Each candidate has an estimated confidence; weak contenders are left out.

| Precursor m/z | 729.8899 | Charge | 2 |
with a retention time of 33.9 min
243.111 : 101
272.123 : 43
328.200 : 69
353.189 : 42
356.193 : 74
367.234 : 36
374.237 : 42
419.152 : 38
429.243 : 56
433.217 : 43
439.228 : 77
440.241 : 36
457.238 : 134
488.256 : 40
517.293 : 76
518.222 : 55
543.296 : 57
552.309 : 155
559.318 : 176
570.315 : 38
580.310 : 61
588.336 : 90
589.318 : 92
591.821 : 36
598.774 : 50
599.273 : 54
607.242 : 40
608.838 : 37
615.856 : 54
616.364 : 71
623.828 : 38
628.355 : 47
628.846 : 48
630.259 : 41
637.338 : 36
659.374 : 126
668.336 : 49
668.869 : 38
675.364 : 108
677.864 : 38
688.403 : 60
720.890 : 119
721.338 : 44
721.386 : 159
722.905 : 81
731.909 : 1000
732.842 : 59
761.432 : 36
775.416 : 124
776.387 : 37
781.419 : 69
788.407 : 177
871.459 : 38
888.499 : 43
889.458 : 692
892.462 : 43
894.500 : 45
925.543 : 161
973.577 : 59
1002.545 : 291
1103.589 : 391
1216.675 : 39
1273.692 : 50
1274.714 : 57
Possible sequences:
- NAGLTITEAALEGAK (confidence 0.99)
Modified residues: none
Calculated monoisotopic mass: 1457.7726 Da
Error: -5.0 ppm
Bonds covered: 9 of 14
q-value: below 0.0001
Order taken from the database: N1-A2, L11-K15
Annotated peaks: 243.11 (b3) | 272.12 (internal EAA) | 356.19 (b4) | 429.24 (a5) | 439.23 (b5-H2O) | 457.24 (b5) | 517.29 (y5) | 543.30 (y11-H2O^2+) | 552.31 (y11^2+) | 570.32 (b6) | 588.34 (y6) | 608.84 (y12^2+) | 628.36 (y13-H2O^2+) | 628.85 (y13-NH3^2+) | 659.37 (y7) | 720.89 (precursor-H2O^2+) | 721.39 (precursor-NH3^2+) | 788.41 (y8) | 871.46 (b9) | 889.46 (y9) | 1002.55 (y10) | 1103.59 (y11) | 1216.68 (y12) | 1273.69 (y13)

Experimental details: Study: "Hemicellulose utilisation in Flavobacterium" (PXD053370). Sampled organism(s): Flavobacterium sp. F52. Conditions of this sample: strain: DSM2064 (UW101); material: whole cells; medium: minimal A medium with xyloglucan. Digestion enzyme: trypsin. Data were collected on Orbitrap Fusion.